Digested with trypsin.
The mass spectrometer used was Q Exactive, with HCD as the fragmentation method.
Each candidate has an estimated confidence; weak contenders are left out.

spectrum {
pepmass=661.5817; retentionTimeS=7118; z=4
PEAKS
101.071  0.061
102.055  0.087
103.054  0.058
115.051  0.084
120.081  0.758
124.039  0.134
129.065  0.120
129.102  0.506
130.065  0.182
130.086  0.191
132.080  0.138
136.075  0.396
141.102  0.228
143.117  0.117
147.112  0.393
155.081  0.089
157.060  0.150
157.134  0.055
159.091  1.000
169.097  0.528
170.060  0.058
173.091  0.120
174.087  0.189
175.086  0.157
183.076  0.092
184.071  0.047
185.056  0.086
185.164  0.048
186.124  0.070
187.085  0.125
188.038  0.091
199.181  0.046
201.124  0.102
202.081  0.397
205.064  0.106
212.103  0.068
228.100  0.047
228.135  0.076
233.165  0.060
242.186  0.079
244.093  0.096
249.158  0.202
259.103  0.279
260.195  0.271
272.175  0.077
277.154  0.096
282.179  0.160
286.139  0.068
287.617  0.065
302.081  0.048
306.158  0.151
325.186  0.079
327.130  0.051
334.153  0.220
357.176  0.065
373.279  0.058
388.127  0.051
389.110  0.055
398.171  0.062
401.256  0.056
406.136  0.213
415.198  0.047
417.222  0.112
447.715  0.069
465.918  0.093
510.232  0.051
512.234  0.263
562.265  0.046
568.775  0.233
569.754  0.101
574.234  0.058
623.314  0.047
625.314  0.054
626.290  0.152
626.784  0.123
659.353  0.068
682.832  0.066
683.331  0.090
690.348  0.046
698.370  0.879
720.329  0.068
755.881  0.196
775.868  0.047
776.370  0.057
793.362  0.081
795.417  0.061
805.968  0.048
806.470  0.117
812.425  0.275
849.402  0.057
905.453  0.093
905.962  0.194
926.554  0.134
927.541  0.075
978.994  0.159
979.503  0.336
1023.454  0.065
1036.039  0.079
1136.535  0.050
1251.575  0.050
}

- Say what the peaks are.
  147.112,y1+
260.195,y2+
373.279,y3+
979.503,y8+
698.370,y11++
465.918,y11+++
755.881,y12++
812.425,y13++
905.453,y14++
978.994,y15++
202.081,b2+
259.103,b3+
406.136,b4+
574.234,b6+
129.102,y1-H2O+
130.086,y1-NH3+
242.186,y2-H2O+
184.071,b2-H2O+
185.056,b2-NH3+
388.127,b4-H2O+
389.110,b4-NH3+
623.314,b7-CH4SO+
174.087,a2+
141.102,int PA-CO
169.097,int PA
205.064,int GM[Oxidation]
244.093,int EN
282.179,int PAI
306.158,int FW-CO
334.153,int FW
357.176,int NEL
415.198,int WLD
417.222,int PYR
562.265,int FWLD
720.329,int PHENEL
102.055,immonium E
120.081,immonium F
136.075,immonium Y
159.091,immonium W
905.962,y14++ iso1

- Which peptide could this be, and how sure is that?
  1) NSGM[Oxidation]PAIFWLDPYRPHENELIK (confidence 0.99)

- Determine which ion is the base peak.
  At m/z 159.091 the ion is immonium W, which denotes the immonium ion of tryptophan.

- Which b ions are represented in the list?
  b2, b3, b4 and b6.

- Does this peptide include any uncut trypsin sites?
  No, none.

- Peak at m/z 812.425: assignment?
  m/z 812.425 is due to y13++, that is, the last 13 residues (LDPYRPHENELIK), charge 2+.